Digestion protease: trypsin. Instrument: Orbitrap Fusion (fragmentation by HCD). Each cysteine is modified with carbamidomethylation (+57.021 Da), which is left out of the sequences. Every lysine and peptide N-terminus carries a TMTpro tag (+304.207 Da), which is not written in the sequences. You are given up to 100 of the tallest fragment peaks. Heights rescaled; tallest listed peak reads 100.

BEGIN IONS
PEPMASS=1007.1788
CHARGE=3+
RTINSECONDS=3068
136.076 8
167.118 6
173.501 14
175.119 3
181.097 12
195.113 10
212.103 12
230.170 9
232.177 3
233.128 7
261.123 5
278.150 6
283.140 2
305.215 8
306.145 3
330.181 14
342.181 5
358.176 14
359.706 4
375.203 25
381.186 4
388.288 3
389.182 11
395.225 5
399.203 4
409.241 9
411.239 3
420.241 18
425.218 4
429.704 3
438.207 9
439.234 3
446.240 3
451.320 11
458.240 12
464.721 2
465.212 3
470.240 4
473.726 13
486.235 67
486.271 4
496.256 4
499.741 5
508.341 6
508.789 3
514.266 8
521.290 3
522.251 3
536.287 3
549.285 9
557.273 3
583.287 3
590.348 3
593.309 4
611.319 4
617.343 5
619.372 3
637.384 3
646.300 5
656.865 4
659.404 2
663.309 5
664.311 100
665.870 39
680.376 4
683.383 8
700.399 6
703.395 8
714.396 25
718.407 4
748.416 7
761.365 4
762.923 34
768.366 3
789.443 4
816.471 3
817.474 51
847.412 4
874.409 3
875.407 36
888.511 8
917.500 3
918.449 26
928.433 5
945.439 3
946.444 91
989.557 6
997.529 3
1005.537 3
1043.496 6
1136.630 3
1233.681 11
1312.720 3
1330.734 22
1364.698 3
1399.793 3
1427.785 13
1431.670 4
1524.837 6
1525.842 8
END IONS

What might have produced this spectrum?
1. DEDPNAPPYQPPPPFTAPM(ox)EGK (90%)

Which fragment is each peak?
m/z 451.320: y1
m/z 508.341: y2
m/z 637.384: y3
m/z 420.241: b1
m/z 549.285: b2
m/z 664.311: b3
m/z 761.365: b4
m/z 875.407: b5
m/z 946.444: b6
m/z 1043.496: b7
m/z 1431.670: b10
m/z 619.372: y3-18
m/z 817.474: y5-64
m/z 888.511: y6-64
m/z 989.557: y7-64
m/z 1136.630: y8-64
m/z 1233.681: y9-64
m/z 1330.734: y10-64
m/z 1427.785: y11-64
m/z 1524.837: y12-64
m/z 646.300: b3-18
m/z 928.433: b6-18
m/z 521.290: a2
m/z 847.412: a5
m/z 918.449: a6
m/z 283.140: PNA internal
m/z 342.181: PPF internal
m/z 358.176: PPY internal
m/z 389.182: PYQ internal
m/z 439.234: PPPF internal
m/z 486.235: PPYQ internal
m/z 514.266: PPFTA internal
m/z 536.287: PPPPF internal
m/z 583.287: PPYQP internal
m/z 611.319: PPPFTA internal
m/z 136.076: immonium Y
m/z 305.215: cleaved tag
m/z 1525.842: y12-64 13C

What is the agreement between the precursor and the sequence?
Error +7.1 ppm vs. calculated m/z 1007.1716.